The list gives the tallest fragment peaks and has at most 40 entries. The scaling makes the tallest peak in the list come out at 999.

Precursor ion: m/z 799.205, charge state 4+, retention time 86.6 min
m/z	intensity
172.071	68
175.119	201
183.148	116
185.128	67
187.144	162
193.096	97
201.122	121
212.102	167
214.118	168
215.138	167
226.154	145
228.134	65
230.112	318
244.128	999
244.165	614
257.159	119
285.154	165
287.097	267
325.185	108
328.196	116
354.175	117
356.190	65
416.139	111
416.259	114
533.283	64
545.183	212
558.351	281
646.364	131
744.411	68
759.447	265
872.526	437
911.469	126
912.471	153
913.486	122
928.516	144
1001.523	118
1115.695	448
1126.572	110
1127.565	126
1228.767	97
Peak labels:
- 244.165: y(2)
- 1115.695: y(10)
- 558.351: y(10) 2+
- 1228.767: y(11)
- 172.071: b(1)
- 287.097: b(2)
- 416.139: b(3)
- 545.183: b(4)
- 1126.572: b(9)
- 226.154: y(2)-H2O
- 214.118: GGV internal
- 285.154: LGN internal
- 325.185: LPN internal
- 533.283: PNIHA internal
- 646.364: PNIHAI internal
- 1127.565: b(9) iso1
Putative peptide: (cam)-NDEELNKLLGNVTIAAGGVLPNIHAILLPK, very weak / ND(cam)EELNKLLGNVTIAAGGVLPNIHAILLPK, very weak
Too few site-determining ions to place the modification firmly.

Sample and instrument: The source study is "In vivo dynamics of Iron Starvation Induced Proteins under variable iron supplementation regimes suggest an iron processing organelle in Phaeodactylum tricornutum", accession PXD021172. The sample comes from Phaeodactylum tricornutum. Sample details: material: cells. The protease used was trypsin. The mass spectrometer used for acquisition was Q Exactive Plus.